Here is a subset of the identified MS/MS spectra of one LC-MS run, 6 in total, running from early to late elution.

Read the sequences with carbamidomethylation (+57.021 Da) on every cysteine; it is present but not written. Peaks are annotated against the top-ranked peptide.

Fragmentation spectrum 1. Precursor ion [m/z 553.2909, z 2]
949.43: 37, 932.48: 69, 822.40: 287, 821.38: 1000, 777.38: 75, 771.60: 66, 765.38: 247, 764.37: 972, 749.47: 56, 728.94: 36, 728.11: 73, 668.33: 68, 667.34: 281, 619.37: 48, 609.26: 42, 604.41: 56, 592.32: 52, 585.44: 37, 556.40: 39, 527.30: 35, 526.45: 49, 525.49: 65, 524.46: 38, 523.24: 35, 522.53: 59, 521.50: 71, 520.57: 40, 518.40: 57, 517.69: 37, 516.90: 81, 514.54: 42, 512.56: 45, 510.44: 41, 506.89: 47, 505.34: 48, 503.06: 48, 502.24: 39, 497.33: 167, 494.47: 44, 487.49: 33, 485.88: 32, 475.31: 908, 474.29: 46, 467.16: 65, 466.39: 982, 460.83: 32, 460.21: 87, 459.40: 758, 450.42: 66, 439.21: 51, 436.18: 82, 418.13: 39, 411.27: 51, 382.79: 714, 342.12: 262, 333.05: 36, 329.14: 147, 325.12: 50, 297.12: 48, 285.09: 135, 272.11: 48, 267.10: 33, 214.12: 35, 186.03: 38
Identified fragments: b9²⁺ or y9-H2O²⁺ at 466.39, y9²⁺ at 475.31, b5 at 497.33, b3 at 329.14, y7 at 777.38, y9-NH3 at 932.48, y5-NH3 at 592.32, y4-NH3 at 505.34, b2 at 272.11, y5 at 609.26, y9 at 949.43
Match: RDGPASFSLR (confidence 98%)
Matched intensity: 27%
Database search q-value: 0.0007
Protein's organism: Saccharomyces cerevisiae
Measured neutral mass: 1104.567 Da

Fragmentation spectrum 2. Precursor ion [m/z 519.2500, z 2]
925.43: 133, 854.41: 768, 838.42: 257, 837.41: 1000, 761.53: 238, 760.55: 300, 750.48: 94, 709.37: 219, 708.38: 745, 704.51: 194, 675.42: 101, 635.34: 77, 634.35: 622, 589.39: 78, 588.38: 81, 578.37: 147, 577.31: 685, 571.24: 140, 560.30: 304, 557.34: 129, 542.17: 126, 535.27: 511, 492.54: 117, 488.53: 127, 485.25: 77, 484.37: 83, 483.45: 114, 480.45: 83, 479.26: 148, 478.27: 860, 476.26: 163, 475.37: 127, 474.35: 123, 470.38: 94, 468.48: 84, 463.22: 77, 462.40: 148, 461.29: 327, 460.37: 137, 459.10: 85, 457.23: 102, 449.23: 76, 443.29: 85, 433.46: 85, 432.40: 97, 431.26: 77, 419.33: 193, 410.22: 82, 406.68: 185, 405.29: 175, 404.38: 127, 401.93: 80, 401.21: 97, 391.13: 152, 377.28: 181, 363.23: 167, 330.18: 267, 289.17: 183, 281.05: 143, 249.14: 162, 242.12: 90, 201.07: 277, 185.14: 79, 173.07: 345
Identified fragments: y7 at 837.41, y4 at 478.27, y6 at 708.38, y5 at 577.31, a2 at 173.07, b4 at 461.29, b5 at 560.30, b2 at 201.07, b3 at 330.18, y7 13C at 838.42, y6 13C at 709.37, y7²⁺ at 419.33, y5²⁺ at 289.17, y3 at 363.23, y4 13C at 479.26, y5 13C at 578.37, b6 at 675.42, b4-H2O at 443.29
Match: SLEMVDTSR (confidence 99%)
Matched intensity: 47%
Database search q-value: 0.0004
Protein's organism: Saccharomyces cerevisiae
Measured neutral mass: 1036.485 Da

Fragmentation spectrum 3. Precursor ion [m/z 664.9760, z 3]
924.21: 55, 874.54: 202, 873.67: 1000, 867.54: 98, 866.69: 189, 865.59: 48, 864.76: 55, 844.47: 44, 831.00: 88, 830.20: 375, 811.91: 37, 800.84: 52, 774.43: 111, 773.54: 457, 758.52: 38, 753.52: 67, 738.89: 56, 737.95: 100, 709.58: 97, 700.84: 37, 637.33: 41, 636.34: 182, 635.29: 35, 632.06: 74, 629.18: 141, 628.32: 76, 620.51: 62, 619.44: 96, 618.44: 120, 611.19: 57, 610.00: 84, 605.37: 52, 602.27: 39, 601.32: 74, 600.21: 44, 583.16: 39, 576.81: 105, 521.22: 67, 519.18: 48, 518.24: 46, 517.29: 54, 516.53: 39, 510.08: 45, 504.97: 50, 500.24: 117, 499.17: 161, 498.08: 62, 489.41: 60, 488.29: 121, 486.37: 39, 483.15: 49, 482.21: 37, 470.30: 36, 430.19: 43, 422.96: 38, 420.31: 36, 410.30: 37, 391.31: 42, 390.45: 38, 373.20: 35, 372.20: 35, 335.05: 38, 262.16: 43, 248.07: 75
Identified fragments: y15²⁺ at 873.67, y13²⁺ at 773.54, y14²⁺ at 830.20, b15²⁺ at 866.69, y16³⁺ at 636.34, y4 at 488.29, y12²⁺ at 737.95, y11²⁺ at 709.58, b2 at 248.07, y5 at 601.32, b5 at 519.18, y7 at 844.47, y2 at 262.16, b4-H2O at 430.19, y3 at 391.31, b3 at 335.05, y3-H2O at 373.20
Match: SCSIAGHCYIDKIPEDK (confidence 99%)
Matched intensity: 49%
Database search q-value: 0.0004
Protein's organism: Saccharomyces cerevisiae
Measured neutral mass: 1991.906 Da

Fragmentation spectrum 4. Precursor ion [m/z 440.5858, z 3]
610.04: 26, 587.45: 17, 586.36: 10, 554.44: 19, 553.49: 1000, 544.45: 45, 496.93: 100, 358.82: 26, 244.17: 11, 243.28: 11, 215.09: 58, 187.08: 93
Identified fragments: y9²⁺ at 553.49, y8²⁺ at 496.93, a2 at 187.08, b2 at 215.09, y9-H2O²⁺ at 544.45, y10²⁺ at 610.04
Match: TLLTNVNNFRK (confidence 90%)
Matched intensity: 93%
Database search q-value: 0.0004
Protein's organism: Saccharomyces cerevisiae
Measured neutral mass: 1318.736 Da

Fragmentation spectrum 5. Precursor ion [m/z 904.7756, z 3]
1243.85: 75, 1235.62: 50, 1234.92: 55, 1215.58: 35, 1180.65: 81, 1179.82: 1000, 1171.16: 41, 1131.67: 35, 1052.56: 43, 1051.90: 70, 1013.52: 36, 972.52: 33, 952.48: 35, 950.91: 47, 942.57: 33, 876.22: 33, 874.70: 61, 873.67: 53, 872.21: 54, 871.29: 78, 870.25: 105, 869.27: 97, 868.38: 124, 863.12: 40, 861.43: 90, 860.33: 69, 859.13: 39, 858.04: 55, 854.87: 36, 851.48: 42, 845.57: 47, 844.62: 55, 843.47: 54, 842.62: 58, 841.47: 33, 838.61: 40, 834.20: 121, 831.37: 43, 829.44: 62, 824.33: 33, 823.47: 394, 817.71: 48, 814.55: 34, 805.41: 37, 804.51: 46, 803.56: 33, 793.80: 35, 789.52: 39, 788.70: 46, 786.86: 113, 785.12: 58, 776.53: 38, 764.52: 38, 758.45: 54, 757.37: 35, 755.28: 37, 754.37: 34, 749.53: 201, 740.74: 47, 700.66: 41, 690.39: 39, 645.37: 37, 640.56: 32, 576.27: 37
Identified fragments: y22²⁺ at 1179.82, y14²⁺ or b14²⁺ at 749.53, y22³⁺ at 786.86, y24-H2O³⁺ or y24-NH3³⁺ at 861.43, y9 at 1013.52
Match: IIQPSASDQQFPGKSDGYEYTVGPK (confidence 90%)
Matched intensity: 30%
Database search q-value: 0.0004
Protein's organism: Saccharomyces cerevisiae
Measured neutral mass: 2711.305 Da

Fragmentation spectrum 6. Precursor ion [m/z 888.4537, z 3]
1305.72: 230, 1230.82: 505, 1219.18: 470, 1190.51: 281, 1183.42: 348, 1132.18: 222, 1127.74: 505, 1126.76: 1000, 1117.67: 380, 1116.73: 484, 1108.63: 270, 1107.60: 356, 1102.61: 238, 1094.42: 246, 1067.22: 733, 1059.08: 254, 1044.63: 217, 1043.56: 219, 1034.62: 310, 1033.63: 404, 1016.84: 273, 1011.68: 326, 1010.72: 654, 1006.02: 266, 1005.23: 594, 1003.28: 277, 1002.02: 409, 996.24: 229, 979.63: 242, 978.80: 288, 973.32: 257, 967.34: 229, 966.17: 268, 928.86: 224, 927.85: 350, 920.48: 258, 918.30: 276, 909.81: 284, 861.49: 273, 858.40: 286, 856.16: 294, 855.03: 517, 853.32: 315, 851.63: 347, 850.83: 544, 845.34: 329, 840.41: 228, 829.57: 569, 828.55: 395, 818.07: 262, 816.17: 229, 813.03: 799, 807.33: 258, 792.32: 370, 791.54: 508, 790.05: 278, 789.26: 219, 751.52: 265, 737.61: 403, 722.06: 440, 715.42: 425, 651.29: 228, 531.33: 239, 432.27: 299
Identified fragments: y20²⁺ at 1126.76, y22³⁺ at 813.03, b19²⁺ at 1067.22, b18²⁺ at 1010.72, y18²⁺ at 1005.23, y23³⁺ at 850.83, b22²⁺ at 1230.82, b20²⁺ at 1116.73, y13²⁺ at 722.06, y7 at 715.42, b9 at 1033.63, b13²⁺ at 737.61, y8 at 828.55, y21²⁺ at 1183.42, b9 13C at 1034.62, y4 at 432.27, y11 at 1190.51, b16²⁺ at 918.30, b17-H2O²⁺ at 966.17, y20³⁺ at 751.52, b8 at 920.48, y5 at 531.33, b10-H2O at 1102.61, y12 at 1305.72, y18-H2O²⁺ at 996.24, y15²⁺ at 816.17, y10 at 1043.56, y21³⁺ at 789.26
Match: INALNEHQLSTHDM[Oxidation]NTLALVIDGK (confidence 99%)
Matched intensity: 50%
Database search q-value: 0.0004
Protein's organism: Saccharomyces cerevisiae
Measured neutral mass: 2662.339 Da

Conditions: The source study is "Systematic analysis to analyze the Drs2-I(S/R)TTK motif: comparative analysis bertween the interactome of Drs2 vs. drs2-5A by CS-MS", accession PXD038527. The sample was prepared from Saccharomyces cerevisiae. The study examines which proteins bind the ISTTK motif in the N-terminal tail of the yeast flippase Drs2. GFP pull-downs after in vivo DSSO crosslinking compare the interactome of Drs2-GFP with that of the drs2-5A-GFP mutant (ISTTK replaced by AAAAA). Sample conditions: material: cells; treatment: DSSO crosslinking 2.5 mM; extract: GFP-Trap pull-down. Proteins were digested with trypsin. Setup: LTQ Orbitrap Velos, CID. Fragment m/z values are accurate only to about 0.5.